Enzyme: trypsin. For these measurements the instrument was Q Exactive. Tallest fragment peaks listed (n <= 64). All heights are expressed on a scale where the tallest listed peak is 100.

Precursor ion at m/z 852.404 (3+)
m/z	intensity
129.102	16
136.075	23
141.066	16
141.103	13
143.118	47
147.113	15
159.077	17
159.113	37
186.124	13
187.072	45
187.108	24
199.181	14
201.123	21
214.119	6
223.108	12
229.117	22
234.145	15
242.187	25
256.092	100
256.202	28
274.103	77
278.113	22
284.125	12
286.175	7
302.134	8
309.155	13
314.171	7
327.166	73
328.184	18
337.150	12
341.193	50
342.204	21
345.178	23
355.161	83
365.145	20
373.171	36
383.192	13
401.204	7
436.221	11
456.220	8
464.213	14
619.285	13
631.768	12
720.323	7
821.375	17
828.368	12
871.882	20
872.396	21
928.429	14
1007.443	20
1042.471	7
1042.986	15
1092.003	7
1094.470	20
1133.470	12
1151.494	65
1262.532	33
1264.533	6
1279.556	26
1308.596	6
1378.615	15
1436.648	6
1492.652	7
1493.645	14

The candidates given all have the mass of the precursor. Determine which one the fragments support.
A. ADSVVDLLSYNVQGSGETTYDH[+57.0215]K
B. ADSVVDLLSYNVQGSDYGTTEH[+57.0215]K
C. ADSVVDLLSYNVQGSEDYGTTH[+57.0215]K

A fits best. Ion matches (b and y): 20 for A, 16 for B and 16 for C.

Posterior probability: 0.90
Peak annotations: 129.10 is y1-H2O | 136.08 is Y immonium | 147.11 is y1 | 159.08 is a2 | 159.11 is int(SV-CO) | 186.12 is int(NV-CO) | 187.07 is b2 | 187.11 is int(SV) | 201.12 is int(LS) | 214.12 is int(NV) | 229.12 is int(DL) | 256.09 is b3-H2O | 274.10 is b3 | 278.11 is int(YN) | 284.13 is int(DSV-H2O) | 286.18 is int(SVV) | 302.13 is int(DSV) | 314.17 is int(VVD) | 328.18 is int(VDL) | 341.19 is y2 | 342.20 is int(DLL) | 345.18 is a4 | 355.16 is b4-H2O | 365.15 is int(SYN) | 373.17 is b4 | 401.20 is int(DSVV) | 456.22 is y3 | 464.21 is int(SYNV) | 619.29 is y4 | 631.77 is y11-NH3^2 | 720.32 is y5 | 821.38 is y6 | 828.37 is y14^2 | 871.88 is y15^2 | 928.43 is y16^2 | 1007.44 is y8 | 1042.47 is y18^2 | 1092.00 is y19^2 | 1094.47 is y9 | 1133.47 is y10-H2O | 1151.49 is y10 | 1262.53 is y11-NH3 | 1279.56 is y11 | 1378.62 is y12 | 1492.65 is y13